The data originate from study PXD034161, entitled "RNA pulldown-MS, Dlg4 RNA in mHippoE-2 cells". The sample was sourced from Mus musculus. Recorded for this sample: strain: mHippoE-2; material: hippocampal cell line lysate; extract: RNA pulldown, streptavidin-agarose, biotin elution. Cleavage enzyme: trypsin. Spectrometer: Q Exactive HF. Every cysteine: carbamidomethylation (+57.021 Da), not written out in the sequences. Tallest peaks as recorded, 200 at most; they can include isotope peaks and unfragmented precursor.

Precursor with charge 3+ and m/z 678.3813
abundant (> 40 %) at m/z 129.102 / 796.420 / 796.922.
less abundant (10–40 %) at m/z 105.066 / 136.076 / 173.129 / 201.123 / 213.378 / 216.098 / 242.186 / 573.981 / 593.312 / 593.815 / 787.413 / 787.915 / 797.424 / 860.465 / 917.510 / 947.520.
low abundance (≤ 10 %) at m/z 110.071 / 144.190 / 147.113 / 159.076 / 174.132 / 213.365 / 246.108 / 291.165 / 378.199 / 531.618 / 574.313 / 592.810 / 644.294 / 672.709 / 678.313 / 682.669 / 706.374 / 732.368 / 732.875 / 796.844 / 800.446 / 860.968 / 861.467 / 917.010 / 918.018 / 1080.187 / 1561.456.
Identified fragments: 796.42 -> y14++, 129.10 -> y1-H2O, 796.92 -> y14++ isotope, 173.13 -> a2, 201.12 -> b2, 797.42 -> y14++ 2nd isotope, 242.19 -> int. LK, 787.92 -> y14-NH3++, 860.47 -> y15++, 787.41 -> y14-H2O++, 573.98 -> y15+++, 860.97 -> y15++ isotope, 917.01 -> y16++, 574.31 -> y15+++ isotope, 110.07 -> imm H, 174.13 -> a2 isotope, 672.71 -> prec-NH3+++, 378.20 -> y4, 861.47 -> y15++ 2nd isotope, 147.11 -> y1, 291.17 -> y3, 644.29 -> y6
Leading candidate: SILKPQAWRPLVEHSGSK, 90%
Elemental formula: C92H149N27O25
Mass error: +0.1 ppm
Backbone bonds with an ion: 7 of 17
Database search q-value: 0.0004
Protein match: Supervillin (Svil, Q8K4L3)
Protein positions: 881-898
Taxon: Mus musculus
Neutral mass: 2032.122 Da